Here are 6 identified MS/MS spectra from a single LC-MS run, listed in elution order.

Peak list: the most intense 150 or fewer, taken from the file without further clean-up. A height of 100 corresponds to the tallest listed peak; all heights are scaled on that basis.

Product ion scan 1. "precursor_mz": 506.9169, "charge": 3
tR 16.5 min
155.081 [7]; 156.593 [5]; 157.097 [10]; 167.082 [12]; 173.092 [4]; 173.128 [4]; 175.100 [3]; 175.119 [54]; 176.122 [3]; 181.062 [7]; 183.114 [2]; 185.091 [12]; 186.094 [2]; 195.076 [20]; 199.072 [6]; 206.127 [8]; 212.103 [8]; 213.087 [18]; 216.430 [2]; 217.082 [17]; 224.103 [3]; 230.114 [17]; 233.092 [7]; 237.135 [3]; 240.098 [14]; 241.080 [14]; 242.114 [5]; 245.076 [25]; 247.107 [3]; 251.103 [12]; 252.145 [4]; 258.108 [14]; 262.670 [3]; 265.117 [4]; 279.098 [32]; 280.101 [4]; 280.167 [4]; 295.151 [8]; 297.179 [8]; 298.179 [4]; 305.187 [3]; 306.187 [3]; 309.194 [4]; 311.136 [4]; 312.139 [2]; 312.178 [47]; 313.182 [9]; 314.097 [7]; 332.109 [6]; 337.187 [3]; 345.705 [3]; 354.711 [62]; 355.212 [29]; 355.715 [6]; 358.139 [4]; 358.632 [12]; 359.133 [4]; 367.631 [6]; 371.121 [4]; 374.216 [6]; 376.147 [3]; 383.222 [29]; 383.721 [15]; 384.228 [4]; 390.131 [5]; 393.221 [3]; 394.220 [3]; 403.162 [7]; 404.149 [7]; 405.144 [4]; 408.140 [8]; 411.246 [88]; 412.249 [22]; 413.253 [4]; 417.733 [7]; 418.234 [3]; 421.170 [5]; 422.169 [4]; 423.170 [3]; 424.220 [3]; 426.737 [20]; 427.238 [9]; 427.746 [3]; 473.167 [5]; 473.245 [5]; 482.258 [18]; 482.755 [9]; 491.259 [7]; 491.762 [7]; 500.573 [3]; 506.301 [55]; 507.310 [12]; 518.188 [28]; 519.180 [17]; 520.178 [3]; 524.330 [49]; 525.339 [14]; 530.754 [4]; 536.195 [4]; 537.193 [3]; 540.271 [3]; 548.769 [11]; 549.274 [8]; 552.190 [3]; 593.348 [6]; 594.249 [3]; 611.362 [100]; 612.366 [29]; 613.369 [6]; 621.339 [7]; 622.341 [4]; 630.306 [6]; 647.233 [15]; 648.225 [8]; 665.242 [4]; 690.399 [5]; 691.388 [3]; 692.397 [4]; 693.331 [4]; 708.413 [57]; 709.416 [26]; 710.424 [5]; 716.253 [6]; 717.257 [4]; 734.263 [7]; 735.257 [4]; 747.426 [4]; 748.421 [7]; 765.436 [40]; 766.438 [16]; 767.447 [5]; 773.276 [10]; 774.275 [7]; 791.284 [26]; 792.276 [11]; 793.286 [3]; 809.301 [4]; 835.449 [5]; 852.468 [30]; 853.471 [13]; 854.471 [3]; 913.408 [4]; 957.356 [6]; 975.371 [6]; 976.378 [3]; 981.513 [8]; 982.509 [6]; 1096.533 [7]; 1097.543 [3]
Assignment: QEYN(+0.98)ESGPSIVHR via the M+2 peak
Estimated confidence: high
Also possible: none close
Explained peaks:
| m/z | ion |
|---|---|
| 175.119 | y1 |
| 312.178 | y2 |
| 156.593 | y2^2 |
| 411.246 | y3 |
| 206.127 | y3^2 |
| 524.330 | y4 |
| 262.670 | y4^2 |
| 611.362 | y5 |
| 306.187 | y5^2 |
| 708.413 | y6 |
| 354.711 | y6^2 |
| 765.436 | y7 |
| 383.222 | y7^2 |
| 852.468 | y8 |
| 426.737 | y8^2 |
| 981.513 | y9 |
| 491.259 | y9^2 |
| 1096.533 | y10 |
| 548.769 | y10^2 |
| 630.306 | y11^2 |
| 258.108 | b2 |
| 421.170 | b3 |
| 536.195 | b4 |
| 665.242 | b5 |
| 809.301 | b7 |
| 295.151 | y2-NH3 |
| 394.220 | y3-NH3 |
| 593.348 | y5-H2O |
| 297.179 | y5-H2O^2 |
| 690.399 | y6-H2O |
| 691.388 | y6-NH3 |
| 345.705 | y6-H2O^2 |
| 747.426 | y7-H2O |
| 374.216 | y7-H2O^2 |
| 835.449 | y8-NH3 |
| 417.733 | y8-H2O^2 |
| 482.258 | y9-H2O^2 |
| 240.098 | b2-H2O |
| 241.080 | b2-NH3 |
| 403.162 | b3-H2O |
| 404.149 | b3-NH3 |
| 518.188 | b4-H2O |
| 647.233 | b5-H2O |
| 734.263 | b6-H2O |
| 791.284 | b7-H2O |
| 792.276 | b7-NH3 |
| 975.371 | b9-H2O |
| 230.114 | a2 |
| 155.081 | GP internal |
| 157.097 | PS-CO internal |
| 167.082 | PS-H2O internal |
| 185.091 | PS internal |
| 199.072 | ES-H2O internal |
| 217.082 | ES internal |
| 224.103 | SGP-H2O internal |
| 237.135 | VH internal |
| 242.114 | SGP internal |
| 245.076 | N(+0.98)E internal |
| 251.103 | YN(+0.98)-CO internal |
| 279.098 | YN(+0.98) internal |
| 314.097 | N(+0.98)ES-H2O internal |
| 332.109 | N(+0.98)ES internal |
| 390.131 | EYN(+0.98)-H2O internal |
| 408.140 | EYN(+0.98) internal |
| 176.122 | y1+i |
| 186.094 | PS internal+i |
| 280.101 | YN(+0.98) internal+i |
| 313.182 | y2+i |
| 355.212 | y6^2+i |
| 355.715 | y6^2+2i |
| 383.721 | y7^2+i |
| 412.249 | y3+i |
| 413.253 | y3+2i |
| 418.234 | y8-H2O^2+i |
| 427.238 | y8^2+i |
| 482.755 | y9-H2O^2+i |
| 491.762 | y9^2+i |
| 525.339 | y4+i |
| 549.274 | y10^2+i |
| 612.366 | y5+i |
| 613.369 | y5+2i |
| 692.397 | y6-NH3+i |
| 709.416 | y6+i |
| 710.424 | y6+2i |
| 766.438 | y7+i |
| 767.447 | y7+2i |
| 793.286 | b7-NH3+i |
| 853.471 | y8+i |
| 854.471 | y8+2i |
| 976.378 | b9-H2O+i |
| 982.509 | y9+i |
| 1097.543 | y10+i |

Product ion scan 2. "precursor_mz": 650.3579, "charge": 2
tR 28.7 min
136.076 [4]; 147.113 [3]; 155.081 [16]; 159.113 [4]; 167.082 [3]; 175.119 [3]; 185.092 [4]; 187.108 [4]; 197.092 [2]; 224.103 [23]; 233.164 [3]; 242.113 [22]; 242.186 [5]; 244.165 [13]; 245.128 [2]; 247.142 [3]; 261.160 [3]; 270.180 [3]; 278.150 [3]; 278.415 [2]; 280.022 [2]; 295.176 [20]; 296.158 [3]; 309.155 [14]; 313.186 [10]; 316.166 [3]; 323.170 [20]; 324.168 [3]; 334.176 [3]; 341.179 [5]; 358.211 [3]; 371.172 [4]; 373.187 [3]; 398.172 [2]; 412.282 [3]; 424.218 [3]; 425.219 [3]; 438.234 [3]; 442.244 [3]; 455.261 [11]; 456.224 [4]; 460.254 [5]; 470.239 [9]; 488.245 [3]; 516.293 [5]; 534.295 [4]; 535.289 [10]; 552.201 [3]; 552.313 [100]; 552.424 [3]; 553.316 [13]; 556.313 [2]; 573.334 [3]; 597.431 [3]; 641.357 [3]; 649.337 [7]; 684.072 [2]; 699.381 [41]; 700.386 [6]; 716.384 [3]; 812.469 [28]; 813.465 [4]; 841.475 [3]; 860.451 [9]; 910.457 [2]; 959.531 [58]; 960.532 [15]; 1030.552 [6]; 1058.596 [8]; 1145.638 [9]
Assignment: GPSVFIFPPNPK
Estimated confidence: very high
Also possible: none close
Explained peaks:
| m/z | ion |
|---|---|
| 147.113 | y1 |
| 244.165 | y2 |
| 358.211 | y3 |
| 455.261 | y4 |
| 552.313 | y5 |
| 699.381 | y6 |
| 812.469 | y7 |
| 959.531 | y8 |
| 1058.596 | y9 |
| 1145.638 | y10 |
| 155.081 | b2 |
| 242.113 | b3 |
| 341.179 | b4 |
| 488.245 | b5 |
| 438.234 | y4-NH3 |
| 535.289 | y5-NH3 |
| 224.103 | b3-H2O |
| 323.170 | b4-H2O |
| 470.239 | b5-H2O |
| 313.186 | a4 |
| 460.254 | a5 |
| 641.357 | precursor-H2O^2 |
| 159.113 | SV-CO internal |
| 167.082 | PS-H2O internal |
| 185.092 | PS internal |
| 187.108 | SV internal |
| 233.164 | FI-CO internal |
| 245.128 | FP internal |
| 247.142 | VF internal |
| 261.160 | FI internal |
| 309.155 | PPN internal |
| 316.166 | SVF-H2O internal |
| 334.176 | SVF internal |
| 456.224 | FPPN internal |
| 553.316 | y5+i |
| 700.386 | y6+i |
| 813.465 | y7+i |
| 960.532 | y8+i |

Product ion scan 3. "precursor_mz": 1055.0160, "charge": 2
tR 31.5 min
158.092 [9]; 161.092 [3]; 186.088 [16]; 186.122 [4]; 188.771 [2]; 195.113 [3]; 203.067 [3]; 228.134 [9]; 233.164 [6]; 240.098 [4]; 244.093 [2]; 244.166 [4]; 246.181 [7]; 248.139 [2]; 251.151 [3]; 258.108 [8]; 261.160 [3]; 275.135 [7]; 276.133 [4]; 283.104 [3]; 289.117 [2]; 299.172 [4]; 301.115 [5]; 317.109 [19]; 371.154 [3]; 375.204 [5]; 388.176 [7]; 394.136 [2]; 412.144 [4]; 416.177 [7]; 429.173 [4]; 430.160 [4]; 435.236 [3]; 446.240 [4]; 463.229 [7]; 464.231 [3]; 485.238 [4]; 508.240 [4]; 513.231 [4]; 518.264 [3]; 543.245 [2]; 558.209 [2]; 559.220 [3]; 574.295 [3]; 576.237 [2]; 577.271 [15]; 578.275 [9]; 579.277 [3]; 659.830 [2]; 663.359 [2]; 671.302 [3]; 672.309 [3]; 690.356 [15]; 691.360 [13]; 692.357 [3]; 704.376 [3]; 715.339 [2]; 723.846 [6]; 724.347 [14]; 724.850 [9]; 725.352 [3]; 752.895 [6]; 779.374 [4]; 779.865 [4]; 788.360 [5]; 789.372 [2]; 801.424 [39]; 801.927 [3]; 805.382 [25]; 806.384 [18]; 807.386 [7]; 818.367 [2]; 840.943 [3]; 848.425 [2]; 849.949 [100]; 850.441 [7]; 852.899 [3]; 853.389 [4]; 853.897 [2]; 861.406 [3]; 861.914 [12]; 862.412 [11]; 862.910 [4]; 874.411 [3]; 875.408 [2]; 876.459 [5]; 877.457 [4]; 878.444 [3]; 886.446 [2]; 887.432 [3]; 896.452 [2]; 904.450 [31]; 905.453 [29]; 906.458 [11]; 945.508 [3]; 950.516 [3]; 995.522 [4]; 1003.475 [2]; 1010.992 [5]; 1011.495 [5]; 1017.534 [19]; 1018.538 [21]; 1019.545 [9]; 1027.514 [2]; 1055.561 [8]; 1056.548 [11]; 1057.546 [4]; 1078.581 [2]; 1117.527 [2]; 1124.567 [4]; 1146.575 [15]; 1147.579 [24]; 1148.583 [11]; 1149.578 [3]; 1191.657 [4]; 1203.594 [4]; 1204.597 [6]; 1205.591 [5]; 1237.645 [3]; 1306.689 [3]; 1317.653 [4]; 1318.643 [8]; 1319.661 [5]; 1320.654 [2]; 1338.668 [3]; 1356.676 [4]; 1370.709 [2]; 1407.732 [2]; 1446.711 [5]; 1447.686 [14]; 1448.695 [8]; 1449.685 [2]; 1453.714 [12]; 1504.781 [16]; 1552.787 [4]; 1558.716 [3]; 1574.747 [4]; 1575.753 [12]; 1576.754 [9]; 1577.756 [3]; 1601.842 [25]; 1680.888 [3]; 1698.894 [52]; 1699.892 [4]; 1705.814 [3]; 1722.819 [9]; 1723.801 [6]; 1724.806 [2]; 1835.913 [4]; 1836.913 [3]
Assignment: LGEYNIEVVEGNEQFINAA
Estimated confidence: high
Also possible: none close
Explained peaks:
| m/z | ion |
|---|---|
| 161.092 | y2 |
| 275.135 | y3 |
| 663.359 | y6 |
| 463.229 | b4 |
| 577.271 | b5 |
| 690.356 | b6 |
| 1017.534 | b9 |
| 1146.575 | b10 |
| 1203.594 | b11 |
| 1317.653 | b12 |
| 1446.711 | b13 |
| 1574.747 | b14 |
| 258.108 | y3-NH3 |
| 518.264 | y5-NH3 |
| 464.231 | b4+i |
| 578.275 | b5+i |
| 579.277 | b5+2i |
| 691.360 | b6+i |
| 692.357 | b6+2i |
| 1018.538 | b9+i |
| 1019.545 | b9+2i |

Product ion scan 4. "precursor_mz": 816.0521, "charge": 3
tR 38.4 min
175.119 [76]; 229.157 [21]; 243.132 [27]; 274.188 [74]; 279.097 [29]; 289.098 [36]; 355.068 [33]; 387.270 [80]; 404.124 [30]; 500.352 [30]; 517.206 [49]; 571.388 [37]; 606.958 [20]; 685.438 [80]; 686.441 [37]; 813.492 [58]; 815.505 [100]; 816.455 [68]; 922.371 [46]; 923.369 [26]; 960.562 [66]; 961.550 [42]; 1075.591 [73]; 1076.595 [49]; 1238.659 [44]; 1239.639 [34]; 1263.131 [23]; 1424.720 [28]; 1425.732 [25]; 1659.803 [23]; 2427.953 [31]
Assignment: NC(+71.04)DLFEEVGEYDFQNALIVR via the M+1 peak
Estimated confidence: very high
Also possible: none close
Explained peaks:
| m/z | ion |
|---|---|
| 175.119 | y1 |
| 274.188 | y2 |
| 387.270 | y3 |
| 500.352 | y4 |
| 571.388 | y5 |
| 685.438 | y6 |
| 813.492 | y7 |
| 960.562 | y8 |
| 1075.591 | y9 |
| 1238.659 | y10 |
| 1424.720 | y12 |
| 289.098 | b2 |
| 404.124 | b3 |
| 517.206 | b4 |
| 922.371 | b7 |
| 279.097 | YD internal |
| 686.441 | y6+i |
| 923.369 | b7+i |
| 1076.595 | y9+i |
| 1425.732 | y12+i |

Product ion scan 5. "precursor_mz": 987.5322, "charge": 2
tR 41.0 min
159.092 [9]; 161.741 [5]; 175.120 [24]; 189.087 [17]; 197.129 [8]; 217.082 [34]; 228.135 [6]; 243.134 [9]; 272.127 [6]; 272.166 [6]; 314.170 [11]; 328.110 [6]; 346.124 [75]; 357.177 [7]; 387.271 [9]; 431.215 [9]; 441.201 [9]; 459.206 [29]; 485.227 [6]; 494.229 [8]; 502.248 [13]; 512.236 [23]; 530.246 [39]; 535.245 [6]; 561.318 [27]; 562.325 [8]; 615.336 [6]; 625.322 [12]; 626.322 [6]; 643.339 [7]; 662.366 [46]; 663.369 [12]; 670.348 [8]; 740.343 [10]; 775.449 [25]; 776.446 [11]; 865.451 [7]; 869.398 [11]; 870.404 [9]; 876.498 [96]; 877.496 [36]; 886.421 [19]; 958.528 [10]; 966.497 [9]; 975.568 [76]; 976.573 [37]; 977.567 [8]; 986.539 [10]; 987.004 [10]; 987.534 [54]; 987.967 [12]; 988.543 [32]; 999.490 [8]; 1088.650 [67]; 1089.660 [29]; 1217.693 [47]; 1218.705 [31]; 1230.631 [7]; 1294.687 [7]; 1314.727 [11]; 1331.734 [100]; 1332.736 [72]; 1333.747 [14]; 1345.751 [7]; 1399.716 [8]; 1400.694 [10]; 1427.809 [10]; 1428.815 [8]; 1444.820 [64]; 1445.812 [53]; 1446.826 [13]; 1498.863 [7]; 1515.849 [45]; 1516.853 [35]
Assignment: SEELALNELVTLTC(+71.04)LVR
Estimated confidence: very high
Also possible: none close
Explained peaks:
| m/z | ion |
|---|---|
| 175.120 | y1 |
| 387.271 | y3 |
| 561.318 | y4 |
| 662.366 | y5 |
| 775.449 | y6 |
| 876.498 | y7 |
| 975.568 | y8 |
| 1088.650 | y9 |
| 1217.693 | y10 |
| 1331.734 | y11 |
| 1444.820 | y12 |
| 1515.849 | y13 |
| 217.082 | b2 |
| 346.124 | b3 |
| 459.206 | b4 |
| 530.246 | b5 |
| 886.421 | b8 |
| 328.110 | b3-H2O |
| 441.201 | b4-H2O |
| 512.236 | b5-H2O |
| 625.322 | b6-H2O |
| 740.343 | b7-NH3 |
| 1294.687 | b12-H2O |
| 189.087 | a2 |
| 431.215 | a4 |
| 502.248 | a5 |
| 987.534 | precursor^2 |
| 228.135 | LN internal |
| 243.134 | EL internal |
| 314.170 | ELA internal |
| 357.177 | LNE internal |
| 562.325 | y4+i |
| 626.322 | b6-H2O+i |
| 663.369 | y5+i |
| 776.446 | y6+i |
| 877.496 | y7+i |
| 976.573 | y8+i |
| 1089.660 | y9+i |
| 1218.705 | y10+i |
| 1332.736 | y11+i |
| 1333.747 | y11+2i |
| 1445.812 | y12+i |
| 1446.826 | y12+2i |
| 1516.853 | y13+i |

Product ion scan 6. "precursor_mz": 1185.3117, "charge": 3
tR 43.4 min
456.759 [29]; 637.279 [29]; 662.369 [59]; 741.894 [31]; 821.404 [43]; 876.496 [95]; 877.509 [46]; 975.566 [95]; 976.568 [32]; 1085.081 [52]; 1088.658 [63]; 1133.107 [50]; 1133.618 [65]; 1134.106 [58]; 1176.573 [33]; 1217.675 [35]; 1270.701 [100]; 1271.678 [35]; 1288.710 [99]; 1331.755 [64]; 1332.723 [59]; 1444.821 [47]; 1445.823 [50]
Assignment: EPLFQPQVHVLPPPSEELALNELVTLTC(+71.04)LVR via the M+1 peak
Estimated confidence: high
Also possible: none close
Explained peaks:
| m/z | ion |
|---|---|
| 662.369 | y5 |
| 876.496 | y7 |
| 975.566 | y8 |
| 1088.658 | y9 |
| 1217.675 | y10 |
| 1331.755 | y11 |
| 1444.821 | y12 |
| 1133.107 | y20^2 |
| 1288.710 | b11 |
| 1270.701 | b11-H2O |
| 1271.678 | b11-NH3 |
| 637.279 | PPPSEE internal |
| 976.568 | y8+i |
| 1133.618 | y20^2+i |
| 1445.823 | y12+i |

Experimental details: Protein digestion was performed with trypsin. Spectra from Orbitrap Exploris 240, fragmentation method HCD.